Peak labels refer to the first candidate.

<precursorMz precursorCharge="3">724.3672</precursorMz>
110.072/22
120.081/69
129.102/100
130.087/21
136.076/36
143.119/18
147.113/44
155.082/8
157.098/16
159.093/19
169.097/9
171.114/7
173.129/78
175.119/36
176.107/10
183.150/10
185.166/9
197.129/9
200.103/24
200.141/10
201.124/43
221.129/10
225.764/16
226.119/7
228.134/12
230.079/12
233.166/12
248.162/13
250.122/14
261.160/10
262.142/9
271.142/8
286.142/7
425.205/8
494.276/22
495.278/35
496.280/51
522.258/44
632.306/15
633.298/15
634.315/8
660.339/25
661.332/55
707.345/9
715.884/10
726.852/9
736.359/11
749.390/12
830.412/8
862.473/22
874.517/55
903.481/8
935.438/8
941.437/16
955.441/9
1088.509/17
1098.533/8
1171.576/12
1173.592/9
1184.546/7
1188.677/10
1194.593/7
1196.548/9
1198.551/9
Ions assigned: 147.113 y1; 262.142 y2; 425.205 y3; 522.258 y4; 749.390 y6; 862.473 y7; 201.124 b2; 935.438 b9; 1196.548 b12; 129.102 y1-H2O; 130.087 y1-NH3; 632.306 y5-H2O; 633.298 y5-NH3; 726.852 y13-H2O 2+; 496.280 b5-NH3; 173.129 a2; 286.142 STP internal; 136.076 imm Y
Candidate: SIAQISTPDSSSILVQPYDK and a sodium ion in place of a proton (+21.982 Da), position not fixed by the fragments (confidence 0.40)
Precursor neutral mass: 2170.080 Da

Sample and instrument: Cleaved with trypsin. For these spectra the fragmentation method was HCD.